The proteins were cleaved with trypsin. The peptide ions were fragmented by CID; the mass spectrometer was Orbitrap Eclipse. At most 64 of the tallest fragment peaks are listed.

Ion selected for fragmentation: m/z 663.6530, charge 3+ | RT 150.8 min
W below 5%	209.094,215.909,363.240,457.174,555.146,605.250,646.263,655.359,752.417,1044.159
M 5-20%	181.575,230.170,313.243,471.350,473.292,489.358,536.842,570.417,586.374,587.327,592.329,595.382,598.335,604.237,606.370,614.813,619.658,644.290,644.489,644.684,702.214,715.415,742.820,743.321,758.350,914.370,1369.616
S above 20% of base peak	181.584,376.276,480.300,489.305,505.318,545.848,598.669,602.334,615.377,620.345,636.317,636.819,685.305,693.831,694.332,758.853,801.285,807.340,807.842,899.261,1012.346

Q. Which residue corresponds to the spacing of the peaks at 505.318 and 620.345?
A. The difference is 115.027, which corresponds to aspartate (D), residue mass 115.027.

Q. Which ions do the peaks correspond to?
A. 376.276 [y(1) +K(+229.16)], 505.318 [y(2) +E], 620.345 [y(3) +D], 489.305 [y(4)(2+) +K(+229.16)], 545.848 [y(5)(2+) +L], 595.382 [y(6)(2+) +V], 752.417 [y(8)(2+) +S(+79.97)F], 899.261 [b(6)], 1012.346 [b(7) +L], 1369.616 [b(8) +K(+229.16)], 685.305 [b(8)(2+)], 742.820 [b(9)(2+) +D], 807.340 [b(10)(2+) +E], 602.334 [y(3)-H2O], 480.300 [y(4)-H2O(2+)], 536.842 [y(5)-H2O(2+)], 586.374 [y(6)-H2O(2+)], 555.146 [b(4)-H3PO4], 702.214 [b(5)-H3PO4], 801.285 [b(6)-H3PO4], 914.370 [b(7)-H3PO4], 636.317 [b(8)-H3PO4(2+)], 693.831 [b(9)-H3PO4(2+)], 758.350 [b(10)-H3PO4(2+)], 471.350 [LK(+229.16) internal], 473.292 [K(+229.16)D internal], 570.417 [VLK(+229.16) internal], 715.415 [LK(+229.16)DE internal], 230.170 [whole tag], 636.819 [b(8)-H3PO4(2+) isotope], 694.332 [b(9)-H3PO4(2+) isotope], 743.321 [b(9)(2+) isotope], 807.842 [b(10)(2+) isotope]

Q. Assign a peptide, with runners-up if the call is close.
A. (+42.01)-S(+79.97)FES(+79.97)FVLK(+229.16)DEK(+229.16) (secure)

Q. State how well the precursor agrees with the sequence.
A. The calculated m/z comes out at 663.6523, for an error of +1.1 ppm.

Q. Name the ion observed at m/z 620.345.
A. The m/z 620.345 peak is y(3), meaning the last 3 residues (DEK), charge 1+.

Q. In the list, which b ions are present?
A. b6, b7, b8, b9 and b10.